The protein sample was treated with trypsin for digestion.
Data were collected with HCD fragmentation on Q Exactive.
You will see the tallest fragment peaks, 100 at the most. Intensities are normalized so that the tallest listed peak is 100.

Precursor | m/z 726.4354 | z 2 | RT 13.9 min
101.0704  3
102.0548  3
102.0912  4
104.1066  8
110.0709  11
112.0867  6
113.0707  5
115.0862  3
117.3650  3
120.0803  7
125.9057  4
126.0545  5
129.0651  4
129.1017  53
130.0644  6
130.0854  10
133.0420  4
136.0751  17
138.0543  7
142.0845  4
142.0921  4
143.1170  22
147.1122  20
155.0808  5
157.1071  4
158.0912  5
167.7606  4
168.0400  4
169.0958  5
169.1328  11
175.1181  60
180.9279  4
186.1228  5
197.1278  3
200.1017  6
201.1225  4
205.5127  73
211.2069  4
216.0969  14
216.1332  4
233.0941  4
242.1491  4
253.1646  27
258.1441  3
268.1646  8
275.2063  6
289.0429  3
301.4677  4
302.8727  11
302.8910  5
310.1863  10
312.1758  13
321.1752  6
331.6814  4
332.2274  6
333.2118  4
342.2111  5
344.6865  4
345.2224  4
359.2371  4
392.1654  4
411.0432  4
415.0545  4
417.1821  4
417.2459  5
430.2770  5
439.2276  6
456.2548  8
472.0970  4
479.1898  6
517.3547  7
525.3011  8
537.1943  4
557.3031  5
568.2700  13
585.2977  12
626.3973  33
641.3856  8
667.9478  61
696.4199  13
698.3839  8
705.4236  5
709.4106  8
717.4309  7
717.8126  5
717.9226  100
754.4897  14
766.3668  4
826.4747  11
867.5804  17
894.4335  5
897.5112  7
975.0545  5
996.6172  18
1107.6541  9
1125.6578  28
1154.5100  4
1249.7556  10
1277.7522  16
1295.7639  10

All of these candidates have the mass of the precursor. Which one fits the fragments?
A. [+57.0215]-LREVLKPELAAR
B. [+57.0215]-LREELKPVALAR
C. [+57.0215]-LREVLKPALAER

B

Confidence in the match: 85%
Labelled peaks: 102.0548 imm(E), 112.0867 imm(R-NH3), 143.1170 a1, 157.1071 y1-H2O, 158.0912 y1-NH3, 175.1181 y1, 268.1646 PVA internal, 310.1863 b2-NH3, 342.2111 y3-NH3, 359.2371 y3, 430.2770 y4, 439.2276 b3-NH3, 456.2548 b3, 557.3031 a4, 568.2700 b4-NH3, 585.2977 b4, 626.3973 y6, 641.3856 y11²⁺, 698.3839 b5, 717.4309 prec-H2O²⁺, 717.9226 prec-NH3²⁺, 754.4897 y7, 826.4747 b6, 867.5804 y8, 996.6172 y9, 1107.6541 y10-H2O, 1125.6578 y10, 1249.7556 a11, 1277.7522 b11